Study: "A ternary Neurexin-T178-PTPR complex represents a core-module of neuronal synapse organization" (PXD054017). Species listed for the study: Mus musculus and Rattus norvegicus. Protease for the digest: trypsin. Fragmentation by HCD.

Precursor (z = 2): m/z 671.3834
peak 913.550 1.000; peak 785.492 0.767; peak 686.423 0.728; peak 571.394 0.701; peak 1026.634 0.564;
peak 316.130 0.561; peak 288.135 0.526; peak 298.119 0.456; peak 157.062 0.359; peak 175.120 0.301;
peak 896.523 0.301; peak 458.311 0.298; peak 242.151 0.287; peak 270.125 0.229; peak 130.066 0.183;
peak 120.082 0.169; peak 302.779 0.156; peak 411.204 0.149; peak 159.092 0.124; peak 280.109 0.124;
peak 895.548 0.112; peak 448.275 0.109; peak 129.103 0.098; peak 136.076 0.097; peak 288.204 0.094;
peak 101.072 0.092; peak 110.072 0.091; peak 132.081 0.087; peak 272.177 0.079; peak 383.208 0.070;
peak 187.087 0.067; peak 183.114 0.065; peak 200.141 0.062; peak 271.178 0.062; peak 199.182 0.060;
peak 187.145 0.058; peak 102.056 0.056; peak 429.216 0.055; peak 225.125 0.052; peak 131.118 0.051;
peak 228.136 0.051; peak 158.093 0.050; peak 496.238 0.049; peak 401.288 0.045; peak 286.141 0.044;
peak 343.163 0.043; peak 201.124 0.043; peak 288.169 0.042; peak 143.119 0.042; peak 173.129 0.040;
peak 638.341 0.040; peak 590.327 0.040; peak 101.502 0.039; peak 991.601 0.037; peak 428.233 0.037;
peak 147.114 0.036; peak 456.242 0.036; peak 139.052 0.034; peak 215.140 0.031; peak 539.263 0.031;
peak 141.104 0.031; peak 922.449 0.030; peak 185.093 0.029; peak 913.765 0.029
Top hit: EWIQVDLGLLR
Assignment confidence: 0.99
Elemental formula: C62H100N16O17
Calculated monoisotopic mass: 1340.7452 Da
Precursor mass error: +5.2 ppm
Explained intensity: 73%
Bond coverage: 9 of 10
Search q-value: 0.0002
Order taken from the database: E1-W2
Peaks accounted for:
y1+ +R 175.120
y2+ +L 288.204
y3+ +L 401.288
y4+ +G 458.311
y5+ +L 571.394
y6+ +D 686.423
y7+ +V 785.492
y8+ +Q 913.550
y9+ +I 1026.634
b2+ +EW 316.130
b3+ +I 429.216
y1-NH3+ 158.093
y2-NH3+ 271.178
y8-NH3+ 896.523
y8-H2O++ 448.275
b2-H2O+ 298.119
b3-H2O+ 411.204
b4-H2O+ 539.263
a1+ 102.056
a2+ 288.135
int. QV-CO 200.141
int. QV 228.136
int. IQ 242.151
int. DLG 286.141
int. QVD 343.163
int. WIQ 428.233
immonium Q 101.072
immonium W 159.092